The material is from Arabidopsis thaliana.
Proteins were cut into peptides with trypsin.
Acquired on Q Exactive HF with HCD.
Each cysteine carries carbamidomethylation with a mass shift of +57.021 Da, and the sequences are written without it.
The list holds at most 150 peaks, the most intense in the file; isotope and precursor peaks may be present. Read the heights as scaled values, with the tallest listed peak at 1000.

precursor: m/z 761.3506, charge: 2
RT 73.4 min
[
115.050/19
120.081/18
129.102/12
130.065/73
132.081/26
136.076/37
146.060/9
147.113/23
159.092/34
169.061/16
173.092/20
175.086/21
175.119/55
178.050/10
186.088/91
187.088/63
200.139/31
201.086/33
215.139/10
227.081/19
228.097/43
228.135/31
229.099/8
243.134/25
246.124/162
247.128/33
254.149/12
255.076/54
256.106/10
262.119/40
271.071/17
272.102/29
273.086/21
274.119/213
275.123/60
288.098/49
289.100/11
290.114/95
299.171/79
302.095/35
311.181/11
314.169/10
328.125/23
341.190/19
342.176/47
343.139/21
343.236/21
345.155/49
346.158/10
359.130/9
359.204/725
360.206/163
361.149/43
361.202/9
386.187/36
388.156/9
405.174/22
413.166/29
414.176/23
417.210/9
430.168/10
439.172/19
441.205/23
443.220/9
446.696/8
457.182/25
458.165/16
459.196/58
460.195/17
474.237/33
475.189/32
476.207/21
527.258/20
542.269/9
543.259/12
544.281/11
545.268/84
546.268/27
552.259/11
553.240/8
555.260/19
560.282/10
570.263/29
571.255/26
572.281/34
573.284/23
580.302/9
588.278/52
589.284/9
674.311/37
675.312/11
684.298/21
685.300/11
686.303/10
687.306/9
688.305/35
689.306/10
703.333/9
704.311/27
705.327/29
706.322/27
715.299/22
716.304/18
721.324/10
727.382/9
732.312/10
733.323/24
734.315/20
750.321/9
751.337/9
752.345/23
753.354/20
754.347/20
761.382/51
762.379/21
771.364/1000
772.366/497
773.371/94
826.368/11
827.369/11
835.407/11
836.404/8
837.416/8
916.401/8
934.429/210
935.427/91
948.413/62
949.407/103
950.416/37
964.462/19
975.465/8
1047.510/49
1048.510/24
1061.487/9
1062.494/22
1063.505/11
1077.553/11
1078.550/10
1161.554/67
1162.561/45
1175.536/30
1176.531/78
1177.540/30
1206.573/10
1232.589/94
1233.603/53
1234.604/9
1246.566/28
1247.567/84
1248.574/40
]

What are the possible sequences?
SWSNLYPEADPSR - very strong

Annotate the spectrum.
136.076  Y immonium
159.092  W immonium
173.092  int EA-CO
175.119  y1
200.139  int NL-CO
201.086  int EA
228.135  int NL
246.124  a2
247.128  a2 isotope
256.106  b2-H2O
274.119  b2
275.123  b2 isotope
341.190  y3-H2O
342.176  y3-NH3
343.139  b3-H2O
359.204  y3
360.206  y3 isotope
361.149  b3
386.187  y7++
413.166  int PEAD
457.182  b4-H2O
458.165  b4-NH3
475.189  b4
527.258  y5-H2O
545.268  y5
546.268  y5 isotope
560.282  a5
570.263  b5-H2O
571.255  b5-NH3
572.281  y10-H2O++
588.278  b5
589.284  b5 isotope
674.311  y6
675.312  y6 isotope
733.323  b6-H2O
734.315  b6-NH3
751.337  b6
752.345  prec-H2O++
771.364  y7
772.366  y7 isotope
773.371  y7 2nd isotope
934.429  y8
935.427  y8 isotope
1047.510  y9
1048.510  y9 isotope
1161.554  y10
1162.561  y10 isotope

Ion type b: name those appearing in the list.
b2, b3, b4, b5 and b6.

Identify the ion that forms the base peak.
m/z 771.364 is due to y7, that is, the last 7 residues (PEADPSR), charge 1+.